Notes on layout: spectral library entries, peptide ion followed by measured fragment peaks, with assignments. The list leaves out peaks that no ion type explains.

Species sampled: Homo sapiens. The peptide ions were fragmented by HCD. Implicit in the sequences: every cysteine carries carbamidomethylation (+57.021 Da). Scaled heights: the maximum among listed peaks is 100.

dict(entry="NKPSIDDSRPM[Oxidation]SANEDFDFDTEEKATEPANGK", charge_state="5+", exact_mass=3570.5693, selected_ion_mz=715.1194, peaks=[(120.081, 100, "immonium F"), (129.102, 41, "y1-H2O"), (147.113, 10, "y1"), (204.134, 5, "y2"), (225.134, 10, "b2-H2O"), (226.082, 10, "int. NE-H2O"), (226.118, 37, "b2-NH3"), (235.107, 33, "int. DF-CO"), (243.144, 12, "b2"), (244.093, 5, "int. NE"), (263.102, 20, "int. DF"), (283.140, 4, "int. PAN"), (301.149, 10, "y3-NH3"), (318.176, 13, "y3"), (469.240, 12, "y5-NH3"), (486.266, 78, "y5"), (507.255, 13, "b9^2"), (517.203, 5, "int. PM[Oxidation]SAN"), (528.231, 11, "int. PSIDD"), (597.299, 5, "y6-H2O"), (615.313, 5, "y6"), (629.300, 12, "b11^2"), (637.812, 23, "y12^2"), (664.301, 5, "b12-NH3^2"), (672.813, 9, "b12^2"), (673.312, 11, "b12^2 13C"), (695.331, 30, "y13^2"), (699.326, 5, "y7-NH3"), (708.330, 10, "b13^2"), (760.354, 13, "y14-NH3^2"), (765.354, 16, "b14^2"), (768.863, 27, "y14^2"), (787.397, 20, "y8"), (817.868, 6, "y15-NH3^2"), (826.373, 27, "y15^2"), (829.870, 5, "b15^2"), (887.386, 20, "b16^2"), (899.911, 13, "y16^2"), (900.415, 17, "y16^2 13C"), (1018.440, 5, "b18^2"), (1044.539, 5, "y10")])
Chance of being right: 0.99

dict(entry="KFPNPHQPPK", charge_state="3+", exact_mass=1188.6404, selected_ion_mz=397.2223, peaks=[(101.071, 9, "immonium Q"), (110.072, 37, "immonium H"), (120.081, 20, "immonium F"), (129.102, 100, "y1-H2O"), (130.086, 14, "y1-NH3"), (147.113, 21, "y1"), (226.155, 9, "y2-H2O"), (244.166, 30, "y2"), (259.145, 9, "b2-NH3"), (303.671, 8, "y5^2"), (341.219, 61, "y3"), (352.198, 16, "y6^2"), (359.171, 6, "int. FPN"), (363.179, 17, "int. PHQ"), (416.708, 20, "b7-NH3^2"), (425.222, 17, "b7^2"), (451.267, 11, "y4-H2O"), (452.249, 12, "y4-NH3"), (457.746, 24, "y8^2"), (469.277, 8, "y4"), (470.240, 7, "b4-NH3"), (531.279, 6, "y9^2"), (574.274, 15, "int. PNPHQ"), (606.334, 9, "y5"), (703.389, 42, "y6"), (817.428, 7, "y7")])
Chance of being right: 0.99

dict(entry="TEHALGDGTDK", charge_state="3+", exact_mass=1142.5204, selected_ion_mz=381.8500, peaks=[(110.071, 32, "immonium H"), (129.102, 41, "y1-H2O"), (130.086, 27, "y1-NH3"), (145.060, 4, "int. GD-CO"), (147.112, 46, "y1"), (173.055, 12, "int. GD"), (182.097, 5, "y3^2"), (201.603, 5, "y4-H2O^2"), (203.101, 4, "a2"), (209.103, 24, "int. HA"), (244.129, 6, "y2-H2O"), (249.097, 29, "int. EH-H2O"), (262.140, 49, "y2"), (267.108, 29, "int. EH"), (320.134, 11, "int. EHA-H2O"), (338.145, 25, "int. EHA"), (350.147, 23, "b3-H2O"), (363.186, 24, "y3"), (368.155, 61, "b3"), (402.196, 35, "y4-H2O"), (420.208, 100, "y4"), (421.180, 11, "b4-H2O"), (439.193, 44, "b4"), (512.742, 11, "y10-H2O^2"), (513.234, 10, "y10-NH3^2"), (535.236, 27, "y5"), (574.246, 36, "y6-H2O"), (592.257, 88, "y6"), (705.335, 21, "y7"), (776.375, 24, "y8")])
Chance of being right: 0.90

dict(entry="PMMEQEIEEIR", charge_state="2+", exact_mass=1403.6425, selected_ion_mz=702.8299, peaks=[(101.071, 7, "immonium Q"), (102.055, 14, "immonium E"), (104.053, 15, "immonium M"), (175.119, 22, "y1"), (201.106, 96, "a2"), (229.101, 100, "b2"), (261.091, 7, "int. ME"), (288.203, 32, "y2"), (360.141, 20, "b3"), (417.247, 8, "y3"), (489.184, 18, "b4"), (546.289, 18, "y4"), (659.371, 20, "y5"), (788.412, 28, "y6"), (916.471, 32, "y7"), (1045.517, 40, "y8"), (1176.557, 100, "y9"), (1307.595, 28, "y10")])
Chance of being right: 0.99

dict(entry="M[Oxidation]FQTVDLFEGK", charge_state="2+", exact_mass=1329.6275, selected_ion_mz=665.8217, peaks=[(120.080, 73, "immonium F"), (129.102, 45, "y1-H2O"), (130.086, 22, "y1-NH3"), (147.113, 38, "y1"), (201.123, 12, "int. TV"), (204.134, 62, "y2"), (229.118, 10, "int. DL"), (231.112, 12, "b2-CH4SO"), (233.164, 87, "int. LF-CO"), (261.160, 59, "int. LF"), (267.116, 100, "a2"), (277.118, 13, "int. FE"), (295.111, 27, "b2"), (315.166, 32, "y3-H2O"), (316.151, 18, "y3-NH3"), (333.176, 33, "y3"), (359.171, 33, "b3-CH4SO"), (376.187, 11, "int. DLF"), (423.168, 25, "b3"), (480.245, 48, "y4"), (593.330, 23, "y5"), (708.355, 32, "y6"), (807.421, 24, "y7"), (890.469, 10, "y8-H2O"), (908.469, 46, "y8"), (1019.508, 21, "y9-NH3"), (1036.537, 14, "y9")])
Chance of being right: 0.99